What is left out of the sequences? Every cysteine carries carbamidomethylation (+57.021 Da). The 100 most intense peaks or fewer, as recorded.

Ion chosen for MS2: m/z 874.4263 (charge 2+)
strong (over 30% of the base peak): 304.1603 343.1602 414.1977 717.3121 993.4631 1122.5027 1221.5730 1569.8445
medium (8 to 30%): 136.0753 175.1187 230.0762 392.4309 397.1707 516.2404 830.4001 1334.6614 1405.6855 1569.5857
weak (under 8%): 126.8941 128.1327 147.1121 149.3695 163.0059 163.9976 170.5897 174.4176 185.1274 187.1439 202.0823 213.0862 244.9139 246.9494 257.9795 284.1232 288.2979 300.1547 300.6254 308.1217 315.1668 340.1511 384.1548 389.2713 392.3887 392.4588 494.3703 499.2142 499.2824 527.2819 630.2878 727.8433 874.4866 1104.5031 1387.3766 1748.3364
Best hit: NDLALVEYLSNPDER
Conf.: very high
Elemental formula: C75H118N20O28
Theoretical neutral mass: 1746.8424 Da
Mass error: -2.5 ppm
Intensity explained: 76%
Bond coverage: 12 of 14
Observed mass: 1746.838 Da
Order taken from the database: N1-D2, P12-D13
Interpreted peaks: 175.1187: y1 | 304.1603: y2 | 516.2404: y4 | 630.2878: y5 | 717.3121: y6 | 830.4001: y7 | 993.4631: y8 | 1122.5027: y9 | 1221.5730: y10 | 1334.6614: y11 | 1405.6855: y12 | 230.0762: b2 | 343.1602: b3 | 414.1977: b4 | 527.2819: b5 | 499.2142: y4-NH3 | 1104.5031: y9-H2O | 397.1707: b4-NH3 | 202.0823: a2 | 315.1668: a3 | 185.1274: internal LA | 213.0862: internal PD | 300.1547: internal DLA | 136.0753: immonium Y

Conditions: The sample originates from Schistosoma mansoni. Cleavage enzyme: trypsin. Instrument used: Q Exactive HF.